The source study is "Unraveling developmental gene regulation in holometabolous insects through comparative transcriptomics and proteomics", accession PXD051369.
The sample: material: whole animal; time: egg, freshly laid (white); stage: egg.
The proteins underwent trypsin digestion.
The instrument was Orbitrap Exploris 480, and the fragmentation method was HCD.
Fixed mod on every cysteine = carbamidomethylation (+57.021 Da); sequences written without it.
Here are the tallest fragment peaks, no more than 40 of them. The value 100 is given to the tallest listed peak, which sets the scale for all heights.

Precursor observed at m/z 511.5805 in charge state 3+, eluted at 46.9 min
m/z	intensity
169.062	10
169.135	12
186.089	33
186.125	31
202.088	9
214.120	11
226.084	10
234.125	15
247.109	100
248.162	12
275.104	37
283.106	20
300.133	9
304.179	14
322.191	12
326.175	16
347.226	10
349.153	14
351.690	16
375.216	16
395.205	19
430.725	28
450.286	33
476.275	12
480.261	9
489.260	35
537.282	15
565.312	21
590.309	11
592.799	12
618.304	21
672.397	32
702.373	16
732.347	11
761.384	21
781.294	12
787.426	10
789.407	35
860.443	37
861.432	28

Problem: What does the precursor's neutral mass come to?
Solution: 1531.720 Da; that is (m/z − 1.00728) times 3.

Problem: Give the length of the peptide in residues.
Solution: 13 residues long.

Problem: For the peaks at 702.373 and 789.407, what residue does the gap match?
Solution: The separation is 87.034, consistent with serine (S) at residue mass 87.032.

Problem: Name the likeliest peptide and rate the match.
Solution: [Gln->pyro-Glu]-QYGQNVASHDFRK
Reliability: firm
Also possible: none

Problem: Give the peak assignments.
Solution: {"186.089": "int GQ", "186.125": "int NV-CO", "214.120": "int NV", "247.109": "a2+", "275.104": "b2+", "300.133": "int GQN", "304.179": "int FR", "349.153": "int YGQ", "351.690": "y5++", "395.205": "y6++", "430.725": "y7++", "450.286": "y3+", "480.261": "y8++", "537.282": "y9++", "565.312": "y4+", "592.799": "y10-NH3++", "702.373": "y5+", "789.407": "y6+", "860.443": "y7+"}